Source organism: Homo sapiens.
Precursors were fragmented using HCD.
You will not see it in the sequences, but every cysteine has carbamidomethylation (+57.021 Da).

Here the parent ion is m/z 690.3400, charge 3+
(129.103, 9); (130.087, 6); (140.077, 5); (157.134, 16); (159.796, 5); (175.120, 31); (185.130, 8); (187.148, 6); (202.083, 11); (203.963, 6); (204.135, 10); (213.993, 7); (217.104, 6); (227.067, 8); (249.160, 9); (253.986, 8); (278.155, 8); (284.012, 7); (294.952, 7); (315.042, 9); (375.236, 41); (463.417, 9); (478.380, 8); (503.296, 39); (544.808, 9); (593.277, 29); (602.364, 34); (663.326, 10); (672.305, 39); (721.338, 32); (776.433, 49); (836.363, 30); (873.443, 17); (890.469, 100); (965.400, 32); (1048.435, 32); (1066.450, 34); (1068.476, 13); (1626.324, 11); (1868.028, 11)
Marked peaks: 175.12 -> y1+, 202.08 -> internal NS, 375.24 -> y3+, 503.30 -> y4+, 593.28 -> b5+, 602.36 -> y5+, 721.34 -> b6+, 776.43 -> y7+, 836.36 -> b7+, 873.44 -> y8-NH3+, 890.47 -> y8+, 965.40 -> b8+, 1048.44 -> b9-H2O+, 1066.45 -> b9+
Interpretation: RTSTM(ox)QDETLNSSVQSIR [0.99]
Modified residues: oxidation on M5
Molecular formula: C81H141N27O34S
Error: +6.1 ppm
Share of listed intensity explained: 67%
Bonds covered: 11 of 17
Source protein: ETS-related transcription factor Elf-1 (ELF1, P32519)
Residues the ladder does not order: R1-M5, S16-I17